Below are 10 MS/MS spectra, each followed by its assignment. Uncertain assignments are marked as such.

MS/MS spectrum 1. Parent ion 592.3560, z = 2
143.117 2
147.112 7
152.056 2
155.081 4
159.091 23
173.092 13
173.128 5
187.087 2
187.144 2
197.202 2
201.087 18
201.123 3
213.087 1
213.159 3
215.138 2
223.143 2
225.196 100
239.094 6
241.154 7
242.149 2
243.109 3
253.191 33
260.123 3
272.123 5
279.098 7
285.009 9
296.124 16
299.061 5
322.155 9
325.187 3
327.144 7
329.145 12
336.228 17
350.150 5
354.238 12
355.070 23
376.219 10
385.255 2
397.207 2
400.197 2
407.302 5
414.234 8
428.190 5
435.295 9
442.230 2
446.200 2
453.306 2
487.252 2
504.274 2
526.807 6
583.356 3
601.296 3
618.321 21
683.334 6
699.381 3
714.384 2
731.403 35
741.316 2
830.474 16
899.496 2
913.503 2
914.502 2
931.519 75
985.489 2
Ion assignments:
147.112: y1 +K
376.219: y3 +TQ
504.274: y4 +Q
618.321: y5 +N
731.403: y6 +I
830.474: y7 +V
931.519: y8 +T
253.191: b2 +(+26.02)-LL
354.238: b3 +T
453.306: b4 +V
487.252: y4-NH3
601.296: y5-NH3
913.503: y8-H2O
336.228: b3-H2O
435.295: b4-H2O
225.196: a2
173.128: int. TV-CO
187.144: int. LT-CO
201.123: int. TV
213.159: int. VI
215.138: int. LT
243.109: int. NQ
914.502: y8-H2O isotope
Peptide call: (+26.02)-LLTVINQTQK
Assignment confidence: more likely than not, 70%
Could also be: none of these (less likely, 30%)
Measured neutral mass: 1182.697 Da

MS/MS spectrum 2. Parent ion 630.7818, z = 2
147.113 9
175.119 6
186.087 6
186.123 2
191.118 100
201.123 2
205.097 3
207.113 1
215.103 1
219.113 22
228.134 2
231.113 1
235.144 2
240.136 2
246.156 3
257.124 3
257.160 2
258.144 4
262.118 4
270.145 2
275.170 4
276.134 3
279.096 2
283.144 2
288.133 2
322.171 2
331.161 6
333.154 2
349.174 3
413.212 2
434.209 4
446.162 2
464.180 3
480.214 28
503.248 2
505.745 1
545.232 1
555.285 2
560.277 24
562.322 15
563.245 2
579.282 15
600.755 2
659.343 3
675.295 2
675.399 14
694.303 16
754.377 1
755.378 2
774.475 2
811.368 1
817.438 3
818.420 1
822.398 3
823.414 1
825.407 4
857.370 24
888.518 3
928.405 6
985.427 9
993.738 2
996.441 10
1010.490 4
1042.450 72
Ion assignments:
147.113: y1 +K
349.174: y3 +S(+27.99)S
480.214: y4 +M
579.282: y5 +V
694.303: y6 +D
857.370: y7 +Y
928.405: y8 +A
985.427: y9 +G
1042.450: y10 +G
219.113: b2 +AF
276.134: b3 +G
333.154: b4 +G
331.161: y3-H2O
191.118: a2
186.087: int. GGA
205.097: int. FG
215.103: int. DV
262.118: int. FGG
279.096: int. YD
Peptide call: AFGGAYDVMS(+27.99)SK
Assignment confidence: about even, 45%
Could also be: AFGGAYDVMSS(+27.99)K (about even, 45%)
Too few site-determining ions to place the modification firmly.
From protein: Propionyl-CoA carboxylase beta chain, mitochondrial (pccb-1, Q20676)
Measured neutral mass: 1259.549 Da

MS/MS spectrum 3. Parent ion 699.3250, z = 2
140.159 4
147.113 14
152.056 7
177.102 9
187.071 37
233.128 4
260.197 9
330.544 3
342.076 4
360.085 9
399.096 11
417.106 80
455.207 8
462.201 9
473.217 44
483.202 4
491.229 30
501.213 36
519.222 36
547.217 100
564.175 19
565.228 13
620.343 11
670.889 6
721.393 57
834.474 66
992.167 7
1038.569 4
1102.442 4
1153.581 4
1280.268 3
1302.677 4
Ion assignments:
147.113: y1 +K
260.197: y2 +I
620.343: y5 +SC(+57.02)L
721.393: y6 +T
834.474: y7 +L
1038.569: y9 +GF
360.085: b3 +C(+39.99)SE
417.106: b4 +G
564.175: b5 +F
342.076: b3-H2O
399.096: b4-H2O
187.071: int. EG
462.201: int. LTSC(+57.02)
Peptide call: C(+39.99)SEGFLTSC(+57.02)LIK
Assignment confidence: more likely than not, 70%
Could also be: none of these (less likely, 30%)
Measured neutral mass: 1396.635 Da

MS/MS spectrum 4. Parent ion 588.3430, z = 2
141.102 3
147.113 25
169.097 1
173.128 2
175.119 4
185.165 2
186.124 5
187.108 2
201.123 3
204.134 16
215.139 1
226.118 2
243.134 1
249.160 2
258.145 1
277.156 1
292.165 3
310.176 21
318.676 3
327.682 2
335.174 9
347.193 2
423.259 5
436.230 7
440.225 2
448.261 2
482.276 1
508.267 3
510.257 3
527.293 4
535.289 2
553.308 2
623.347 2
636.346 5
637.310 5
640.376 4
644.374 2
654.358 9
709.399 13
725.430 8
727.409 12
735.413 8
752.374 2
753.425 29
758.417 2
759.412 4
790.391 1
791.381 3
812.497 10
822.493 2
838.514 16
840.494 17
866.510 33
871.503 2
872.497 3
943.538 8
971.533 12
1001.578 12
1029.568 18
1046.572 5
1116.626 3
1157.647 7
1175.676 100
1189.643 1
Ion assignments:
147.113: y1 +K
310.176: y2 +Y
423.259: y3 +L
440.225: b4
553.308: b5 +I
277.156: b5++
654.358: b6 +T
327.682: b6++
753.425: b7 +V
866.510: b8 +L
1029.568: b9 +Y
292.165: y2-H2O
636.346: b6-H2O
318.676: b6-H2O++
735.413: b7-H2O
725.430: a7
838.514: a8
1001.578: a9
1175.676: parent
Peptide call: (+26.02)-RAGEITVLYK
Assignment confidence: about even, 50%
Could also be: none of these (about even, 50%)
Measured neutral mass: 1174.671 Da

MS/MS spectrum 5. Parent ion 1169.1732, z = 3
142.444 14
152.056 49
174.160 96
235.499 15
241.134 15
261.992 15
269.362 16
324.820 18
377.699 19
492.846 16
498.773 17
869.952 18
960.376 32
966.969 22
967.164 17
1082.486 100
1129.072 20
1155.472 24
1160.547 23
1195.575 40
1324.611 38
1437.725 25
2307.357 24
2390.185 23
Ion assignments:
1082.486: y9
1195.575: y10 +L
1324.611: y11 +E
1437.725: y12 +L
960.376: b16++
Peptide call: SKDERNEDEDDEQAEEFLELDYEMGQAIR via the M+2 peak
Assignment confidence: about even, 60%
Could also be: none of these (about even, 40%)
Measured neutral mass: 3504.498 Da (M+2 peak)

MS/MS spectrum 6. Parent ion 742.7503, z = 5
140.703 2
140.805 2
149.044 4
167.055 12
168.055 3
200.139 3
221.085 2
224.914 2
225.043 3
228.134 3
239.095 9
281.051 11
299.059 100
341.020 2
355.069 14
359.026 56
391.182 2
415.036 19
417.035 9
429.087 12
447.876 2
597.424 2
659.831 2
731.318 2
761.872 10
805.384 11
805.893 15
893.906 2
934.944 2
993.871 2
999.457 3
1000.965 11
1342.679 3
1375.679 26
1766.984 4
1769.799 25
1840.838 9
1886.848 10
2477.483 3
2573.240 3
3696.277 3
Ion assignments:
659.831: y11++
1375.679: y12 +G
761.872: y13++ +F
805.384: y14++ +S
1769.799: y15 +C(+57.02)
934.944: y16++ +V
999.457: y17++ +E
1840.838: b16
Peptide call: RPDVEC(+57.02)DANTKPQTVEVC(+57.02)SFGSC(+57.02)SRPELLSNR via the M+1 peak
Assignment confidence: about even, 60%
Could also be: none of these (about even, 40%)
Measured neutral mass: 3708.715 Da (M+1 peak)

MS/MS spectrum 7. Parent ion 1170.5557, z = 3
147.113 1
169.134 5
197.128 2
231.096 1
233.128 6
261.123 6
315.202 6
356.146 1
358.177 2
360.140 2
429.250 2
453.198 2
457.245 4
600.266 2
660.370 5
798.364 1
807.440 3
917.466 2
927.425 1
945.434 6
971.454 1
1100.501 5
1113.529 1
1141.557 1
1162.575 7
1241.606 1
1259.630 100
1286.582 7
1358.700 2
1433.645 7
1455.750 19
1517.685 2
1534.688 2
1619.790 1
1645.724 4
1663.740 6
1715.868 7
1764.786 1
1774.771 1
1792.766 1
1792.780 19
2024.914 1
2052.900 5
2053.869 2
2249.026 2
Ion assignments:
147.113: y1 +K
315.202: y3 +PA
660.370: y6 +PTF
807.440: y7 +F
1162.575: y10 +PEE
1259.630: y11 +P
1358.700: y12 +V
1455.750: y13 +P
1715.868: y15 +PY
971.454: b9
1100.501: b10 +E
1286.582: b11 +W
1433.645: b12 +F
1534.688: b13 +T
1663.740: b14 +E
1792.780: b15 +E
2052.900: b17 +PY
2249.026: b19 +PV
1774.771: b15-H2O
1764.786: a15
2024.914: a17
169.134: int. PV-CO
197.128: int. PV
231.096: int. TE
233.128: int. PY-CO
261.123: int. PY
356.146: int. EEP
358.177: int. PYP
360.140: int. TEE
453.198: int. PPEE
457.245: int. PYPV
600.266: int. PPEEF
Peptide call: FSATQALDHEWFTEEPYPVPPEEFPTFPAK via the M+2 peak
Assignment confidence: almost certain, 99%
Elemental formula: C167H227N35O49
From protein: Cyclin-dependent kinase 11.1 (cdk-11.1, Q09437)
Measured neutral mass: 3508.645 Da (M+2 peak)

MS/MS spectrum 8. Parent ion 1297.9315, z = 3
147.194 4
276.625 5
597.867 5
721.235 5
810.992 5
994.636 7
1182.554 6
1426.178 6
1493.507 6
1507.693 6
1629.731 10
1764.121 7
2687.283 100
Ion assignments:
2687.283: y24
Peptide call: TQQYIDEYYPNIGGPLLNQDKEEDELTDAESFR via the M+1 peak
Assignment confidence: less likely, 15%
Could also be: TQQYIDEYYPNIGGPLLN(+0.98)QDKEEDELTDAESFR (less likely, 15%); TQQYIDEYYPNIGGPLLNQ(+0.98)DKEEDELTDAESFR (less likely, 5%); none of these (more likely than not, 65%)
Measured neutral mass: 3890.773 Da (M+1 peak)

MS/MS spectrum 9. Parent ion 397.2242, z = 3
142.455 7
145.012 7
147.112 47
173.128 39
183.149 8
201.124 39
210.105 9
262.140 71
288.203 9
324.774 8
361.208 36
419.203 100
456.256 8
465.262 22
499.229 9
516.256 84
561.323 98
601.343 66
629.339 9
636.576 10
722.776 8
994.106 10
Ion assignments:
147.112: y1 +K
262.140: y2 +D
361.208: y3 +V
561.323: y5 +SL
419.203: b3 +FRD
210.105: b3++
516.256: b4 +P
629.339: b5 +I
499.229: b4-NH3
456.256: b8-NH3++
601.343: a5
173.128: int. IS-CO
201.124: int. IS
Peptide call: FRDPISLVDK
Assignment confidence: almost certain, 99%
Elemental formula: C54H88N14O16
From protein: Serine/threonine-protein phosphatase Pgam5, mitochondrial (pgam-5, Q09422)
Measured neutral mass: 1188.651 Da

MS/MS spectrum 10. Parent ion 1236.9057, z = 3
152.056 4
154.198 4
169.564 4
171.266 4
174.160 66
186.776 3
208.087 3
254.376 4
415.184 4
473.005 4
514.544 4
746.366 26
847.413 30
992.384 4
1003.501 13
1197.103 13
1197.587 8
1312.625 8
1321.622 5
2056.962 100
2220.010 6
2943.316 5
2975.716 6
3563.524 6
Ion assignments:
746.366: y7
847.413: y8 +T
1003.501: y10 +GV
2056.962: y20
Peptide call: ESLSSGYGSSLPGSGPSTPPSESNIEEAGVTPTNAESK via the M+1 peak
Assignment confidence: about even, 60%
Could also be: none of these (about even, 40%)
Measured neutral mass: 3707.695 Da (M+1 peak)

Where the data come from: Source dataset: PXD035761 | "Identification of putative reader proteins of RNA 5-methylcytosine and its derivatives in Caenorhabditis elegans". Species: Caenorhabditis elegans. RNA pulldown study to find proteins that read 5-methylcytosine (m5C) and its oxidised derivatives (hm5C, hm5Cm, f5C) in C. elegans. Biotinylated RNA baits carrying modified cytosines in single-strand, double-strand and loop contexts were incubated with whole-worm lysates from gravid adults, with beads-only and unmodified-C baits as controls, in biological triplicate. The peptides result from digestion with trypsin. Source instrument: Q Exactive. The peak lists were processed by MaxQuant, which moves fragments of known charge to their 1+ m/z.